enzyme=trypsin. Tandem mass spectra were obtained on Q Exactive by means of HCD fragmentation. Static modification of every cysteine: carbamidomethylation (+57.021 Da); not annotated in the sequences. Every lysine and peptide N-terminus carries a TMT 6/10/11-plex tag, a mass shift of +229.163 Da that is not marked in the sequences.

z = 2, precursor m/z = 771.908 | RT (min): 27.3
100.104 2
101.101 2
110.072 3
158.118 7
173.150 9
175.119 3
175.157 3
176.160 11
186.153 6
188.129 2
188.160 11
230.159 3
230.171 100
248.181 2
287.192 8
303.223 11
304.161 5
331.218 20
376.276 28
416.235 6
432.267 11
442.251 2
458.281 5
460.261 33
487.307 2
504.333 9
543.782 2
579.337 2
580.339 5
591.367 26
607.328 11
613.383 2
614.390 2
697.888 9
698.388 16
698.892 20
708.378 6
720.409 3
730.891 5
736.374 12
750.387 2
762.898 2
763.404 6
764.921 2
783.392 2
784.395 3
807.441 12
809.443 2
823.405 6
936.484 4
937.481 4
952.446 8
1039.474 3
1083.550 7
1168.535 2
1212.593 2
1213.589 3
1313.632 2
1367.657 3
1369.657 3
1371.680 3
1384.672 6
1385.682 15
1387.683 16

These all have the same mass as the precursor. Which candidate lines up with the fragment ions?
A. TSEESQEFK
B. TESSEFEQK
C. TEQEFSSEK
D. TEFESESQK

D (TEFESESQK).

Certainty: 0.99
Fragment matches: intact tag (230.171); a1 (303.223); b1 (331.218); y1 (376.276); a2 (432.267); b2-H2O (442.251); b2 (460.261); y2-NH3 (487.307); y2 (504.333); a3 (579.337); y3 (591.367); b3 (607.328); a4 (708.378); y4 (720.409); b4 (736.374); prec-H2O^2 (762.898); y5 (807.441); b5 (823.405); y6 (936.484); y6 13C (937.481); b6 (952.446); b7 (1039.474); y7 (1083.550); y8 (1212.593); y8 13C (1213.589)